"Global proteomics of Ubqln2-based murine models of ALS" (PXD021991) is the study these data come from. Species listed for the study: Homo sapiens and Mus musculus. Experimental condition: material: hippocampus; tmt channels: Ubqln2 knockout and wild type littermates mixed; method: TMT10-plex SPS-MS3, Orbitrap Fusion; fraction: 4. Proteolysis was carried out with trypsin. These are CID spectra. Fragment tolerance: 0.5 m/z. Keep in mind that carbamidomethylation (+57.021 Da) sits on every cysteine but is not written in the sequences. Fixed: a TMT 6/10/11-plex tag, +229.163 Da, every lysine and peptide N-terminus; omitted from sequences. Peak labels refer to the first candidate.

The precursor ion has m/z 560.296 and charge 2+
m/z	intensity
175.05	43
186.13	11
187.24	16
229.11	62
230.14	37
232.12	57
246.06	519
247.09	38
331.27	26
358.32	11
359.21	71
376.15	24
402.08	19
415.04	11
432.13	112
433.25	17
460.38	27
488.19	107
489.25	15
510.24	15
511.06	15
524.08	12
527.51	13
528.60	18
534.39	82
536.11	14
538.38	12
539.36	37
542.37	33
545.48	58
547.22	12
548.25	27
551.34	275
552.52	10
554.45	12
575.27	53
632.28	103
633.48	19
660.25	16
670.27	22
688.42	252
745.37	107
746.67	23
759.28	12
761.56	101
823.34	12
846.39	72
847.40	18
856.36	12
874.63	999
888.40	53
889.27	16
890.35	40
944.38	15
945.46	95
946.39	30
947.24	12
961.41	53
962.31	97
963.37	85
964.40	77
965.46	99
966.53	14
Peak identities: 175.05: y1 +R; 246.06: y2 +A; 432.13: y4 +GE; 632.28: y6 +SL; 359.21: b1 +E; 488.19: b2 +E; 575.27: b3 +S; 688.42: b4 +L; 745.37: b5 +G; 874.63: b6 +E; 945.46: b7 +A; 229.11: y2-NH3; 670.27: b4-H2O; 331.27: a1; 460.38: a2; 846.39: a6; 551.34: precursor-H2O^2+; 433.25: y4 iso1; 489.25: b2 iso1; 633.48: y6 iso1; 946.39: b7 iso1
Leading candidate: EESLGEAR (99%)
Molecular formula: C43[13C]4H79N12[15N]O18
Cleavages seen: 7 of 7
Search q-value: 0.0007
Residues whose order the peaks leave open: none